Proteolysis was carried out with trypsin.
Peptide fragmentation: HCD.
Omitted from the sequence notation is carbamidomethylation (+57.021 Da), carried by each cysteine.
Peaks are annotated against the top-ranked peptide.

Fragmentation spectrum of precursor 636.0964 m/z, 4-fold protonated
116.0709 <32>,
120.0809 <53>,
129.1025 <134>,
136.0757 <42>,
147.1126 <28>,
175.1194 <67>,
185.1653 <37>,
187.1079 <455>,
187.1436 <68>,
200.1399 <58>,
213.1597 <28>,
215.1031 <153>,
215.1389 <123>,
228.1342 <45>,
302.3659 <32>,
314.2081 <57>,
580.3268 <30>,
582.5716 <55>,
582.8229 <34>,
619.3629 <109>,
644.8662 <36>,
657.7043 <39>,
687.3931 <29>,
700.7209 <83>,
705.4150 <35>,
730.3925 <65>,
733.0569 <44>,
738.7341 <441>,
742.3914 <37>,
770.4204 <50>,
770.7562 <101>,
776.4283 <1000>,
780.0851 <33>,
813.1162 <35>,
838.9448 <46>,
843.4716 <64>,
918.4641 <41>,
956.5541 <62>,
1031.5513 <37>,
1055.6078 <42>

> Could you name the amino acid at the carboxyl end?
Arginine (R).

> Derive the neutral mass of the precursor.
Evaluating 4 × (m/z − 1.00728) gives 2540.356 Da.

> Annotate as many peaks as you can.
175.1194: y(1) +R
918.4641: y(7)
1031.5513: y(8) +I
580.3268: y(9) 2+ +K
687.3931: y(11) 2+ +TL
619.3629: y(15) 3+
657.7043: y(16) 3+ +D
700.7209: y(17) 3+ +E
738.7341: y(18) 3+ +N
776.4283: y(19) 3+ +L
582.5716: y(19) 4+
215.1031: b(2) +DV
187.1079: a(2)
185.1653: int VL-CO
187.1436: int LT-CO
200.1399: int LN-CO
213.1597: int VL
215.1389: int LT
228.1342: int LN
582.8229: y(19) 4+ 13C

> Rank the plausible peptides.
DVLNEDVRNLTLKIEQETQKR (99%)